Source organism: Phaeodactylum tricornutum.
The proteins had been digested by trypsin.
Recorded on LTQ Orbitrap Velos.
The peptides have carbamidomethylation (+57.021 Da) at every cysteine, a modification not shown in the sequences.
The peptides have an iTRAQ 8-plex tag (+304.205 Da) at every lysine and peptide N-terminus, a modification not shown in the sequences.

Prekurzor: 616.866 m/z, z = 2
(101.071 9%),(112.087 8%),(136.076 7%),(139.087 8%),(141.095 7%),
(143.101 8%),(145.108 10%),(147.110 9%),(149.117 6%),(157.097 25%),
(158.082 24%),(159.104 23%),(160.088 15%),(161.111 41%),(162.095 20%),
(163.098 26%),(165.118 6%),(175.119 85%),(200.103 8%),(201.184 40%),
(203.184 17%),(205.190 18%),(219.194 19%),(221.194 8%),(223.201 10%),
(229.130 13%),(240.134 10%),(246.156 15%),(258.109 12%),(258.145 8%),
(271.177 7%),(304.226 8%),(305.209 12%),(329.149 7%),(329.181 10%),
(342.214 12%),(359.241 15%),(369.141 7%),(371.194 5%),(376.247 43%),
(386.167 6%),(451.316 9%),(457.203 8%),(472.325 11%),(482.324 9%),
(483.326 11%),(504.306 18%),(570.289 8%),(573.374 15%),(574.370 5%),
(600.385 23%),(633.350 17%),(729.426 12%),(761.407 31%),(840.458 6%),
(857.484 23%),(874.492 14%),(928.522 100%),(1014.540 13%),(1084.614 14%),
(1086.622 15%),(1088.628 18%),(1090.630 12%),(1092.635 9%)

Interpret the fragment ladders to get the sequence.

A neutral mass of 1231.717 Da follows from the precursor at m/z 616.866 with charge 2+.

The y series is read from the C-terminus and starts from water plus a proton (19.018):
y1 175.119: +156.101 = R
y2 246.156: +71.037 = A
y3 359.241: +113.085 = L/I
y4 472.325: +113.084 = L/I
y5 600.385: +128.060 = Q
y6 729.426: +129.041 = E
y7 857.484: +128.058 = Q
Mass difference, last y ion to MH+: 375.24 = A with the terminal +304.21

Starting from a proton (1.007), the b series reads from the N-terminus:
b1 376.247: +375.240 = A with the terminal +304.21
b2 504.306: +128.059 = Q
b3 633.350: +129.044 = E
b4 761.407: +128.057 = Q
b5 874.492: +113.085 = L/I
Last b ion to whole peptide (MH+, less water): 340.22 = a gap (residues unknown)

We match the spectrum to AQEQLIAR, calculated mass 1231.719 Da. Telling L from I takes more than these masses.

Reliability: 0.99
Labelled peaks:
y1	175.119
y2	246.156
y3	359.241
y4	472.325
y5	600.385
y6	729.426
y7	857.484
b1	376.247
b2	504.306
b3	633.350
b4	761.407
b5	874.492
y2-NH3	229.130
y3-NH3	342.214
y7-NH3	840.458
internal EQL	371.194
internal QEQ	386.167
imm Q	101.071
imm R-NH3	112.087